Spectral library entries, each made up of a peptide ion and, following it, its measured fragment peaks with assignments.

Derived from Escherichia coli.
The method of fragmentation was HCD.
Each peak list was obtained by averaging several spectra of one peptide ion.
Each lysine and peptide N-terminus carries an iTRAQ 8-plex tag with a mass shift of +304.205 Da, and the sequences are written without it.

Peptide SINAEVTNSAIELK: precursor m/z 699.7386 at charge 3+
  451.3163;100% [y1]
  201.1836;67%
  219.1938;59%
  564.4009;47% [y2]
  918.5185;46% [b6]
  693.4458;41% [y3]
  820.4581;38%
  619.3713;29% [b3]
  305.2103;29% [cleaved tag]
  690.4078;28% [b4]
  806.5300;27% [y4]
  205.1907;25%
  102.0554;25% [immonium E]
  166.1022;23%
  285.1200;23%
  145.1006;23%
  147.1088;22%
  143.1002;21%
  601.8204;21%
  223.2014;21%
  203.1841;20%
  404.2791;19%
  392.2423;18% [b1]
  141.1029;18%
  221.1946;16%
  345.7072;16%
  145.1102;16%
  410.2297;15%
  610.8257;15%
  505.3290;15% [b2]
  175.1195;15%
  188.1116;14%
  149.1169;14%
  510.2868;14%
  163.1117;13%
  139.0869;13%
  895.9780;12%
  163.0984;12%
  855.5213;11%
  161.1111;11%
  243.1346;11%
  216.0985;11%
  202.0825;11%
  157.0976;10%
  675.4333;10% [y3-H2O]
  141.0935;9%
  215.1400;9%
  201.0877;9%
  259.0927;9%
  199.1087;9%
  877.5667;9% [y5]
  157.1341;8%
  129.1027;8%
  459.7607;8%
  165.1183;8%
  1001.5579;8% [b7-H2O]
  184.0727;8%
  201.1242;8%
  233.1321;8%
  159.1044;8%
  183.1135;8%
  846.4414;8%
  428.2641;7%
  374.2324;7%
Estimated probability: 99%

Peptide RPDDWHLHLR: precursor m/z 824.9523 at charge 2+
  175.1200;100% [y1]
  201.1847;67%
  110.0723;63% [immonium H]
  788.4238;55% [b4]
  861.4929;50% [y6]
  219.1953;49%
  166.1028;42%
  816.4470;37% [parent-NH3++]
  323.2228;33%
  205.1915;30%
  1188.5991;29% [y9]
  673.3949;28% [b3]
  147.1091;26%
  145.1007;25%
  305.2118;23% [cleaved tag]
  139.0875;23%
  444.2875;23%
  143.1007;22%
  408.2374;22% [y3-NH3]
  203.1853;22%
  1343.7988;21%
  163.0991;21%
  149.1171;20%
  251.1520;20% [int. HL]
  556.2868;20% [b6++]
  461.3151;18% [b1]
  145.1107;17%
  419.2915;17%
  165.1190;17%
  976.5215;17% [y7]
  451.3184;16%
  681.3597;15% [b8++]
  221.1955;14%
  550.2987;14%
  223.2023;14%
  1345.8237;14%
  815.9554;14% [parent-H2O++]
  288.2046;13% [y2]
  141.1034;12%
  175.0166;12%
  376.2494;12%
  163.1121;12%
  227.0481;12%
  795.4465;11%
  425.2639;11% [y3]
  223.1567;11% [int. HL-CO]
  141.0940;10%
  158.0935;9% [y1-NH3]
  161.1113;9%
  791.3924;9%
  1196.6512;9%
  1111.5614;9% [b6]
  362.2333;8%
  157.0984;8%
  1225.6497;7%
  160.0889;6%
  612.8275;6% [b7++]
  159.1053;5%
  440.2831;4%
  704.3548;4%
  217.0638;4%
  238.1202;4%
  538.3459;4% [y4]
  185.0934;4%
Estimated probability: 99%

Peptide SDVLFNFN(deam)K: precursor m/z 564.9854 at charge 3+
  507.2710;100% [b2]
  606.3399;76% [b3]
  451.3172;54% [y1]
  719.4246;49% [b4]
  219.1943;33%
  201.1840;32%
  103.0550;16%
  262.1196;15% [int. FN]
  861.4631;14%
  305.2106;14% [cleaved tag]
  205.1911;13%
  166.1023;13%
  713.4141;12% [y3]
  223.2019;11%
  234.1244;11% [int. FN-CO]
  221.1950;11%
  203.1844;11%
  143.1004;10%
  145.1008;10%
  147.1096;10%
  145.1103;10%
  217.0981;10%
  578.3454;9% [a3]
  605.3484;9%
  149.1172;9%
  866.4930;8% [b5]
  567.3495;8%
  133.0615;8%
  700.4153;8%
  102.0556;8%
  491.2760;8%
  139.0872;8%
  129.1030;8%
  434.2538;8%
  392.2432;7% [b1]
  159.0924;7%
  691.4287;7% [a4]
  256.1825;7%
  163.0986;7%
  980.5370;7% [b6]
  360.2129;7%
  827.4583;6% [y4]
  960.5299;6%
  201.1063;6%
  153.1067;6%
  604.3619;6%
  810.4317;6% [y4-NH3]
  141.0937;6%
  175.1200;5%
  141.1031;5%
  130.0657;5%
  506.2694;5%
  489.2619;5% [b2-H2O]
  546.3557;5%
  323.2214;5%
  418.2951;5%
  163.1119;5%
  245.0932;5%
  831.4533;5%
  110.0721;4%
  703.4299;4%
  233.1655;4%
  374.2326;4%
  957.5004;4% [y5-NH3]
Estimated probability: 99%

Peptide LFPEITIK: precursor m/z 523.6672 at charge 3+
  451.3192;100% [y1]
  418.2971;99% [b1]
  565.3652;92% [b2]
  227.1044;49% [int. PE]
  791.4648;45% [b4]
  201.1850;37%
  219.1951;36%
  187.1456;32% [int. IT-CO]
  564.4078;29% [y2]
  665.4529;27% [y3]
  199.1093;25% [int. PE-CO]
  305.2121;24% [cleaved tag]
  537.3723;22% [a2]
  475.3193;19%
  546.3570;16%
  147.1098;14%
  205.1920;14%
  145.1010;14%
  143.1010;14%
  163.0992;13%
  223.2027;13%
  149.1179;13%
  221.1959;12%
  259.0946;11%
  362.2339;11%
  390.3013;11% [a1]
  203.1850;11%
  166.1031;11%
  139.0878;11%
  145.1109;11%
  215.1409;9% [int. IT]
  141.0941;9%
  101.0723;9%
  343.1437;9%
  947.5124;9%
  163.1125;8%
  136.0768;8%
  423.2277;8%
  763.4709;8% [a4]
  129.1035;8%
  226.0826;7%
  674.4167;7%
  153.1103;7%
  417.2955;7%
  141.1038;7%
  267.1425;7%
  987.5834;7% [b6-H2O]
  197.1297;6% [int. IT-H2O]
  778.5370;6% [y4]
  233.1335;6%
  304.2307;6%
  450.3179;6%
  215.1224;5%
  110.0725;5%
  340.1889;5% [int. PEI]
  904.5427;5% [b5]
  141.0668;5%
  103.0551;5%
  157.0985;5%
  447.3259;4%
  165.1192;4%
  150.0805;4%
  158.0825;4%
  130.0875;4%
Estimated probability: 99%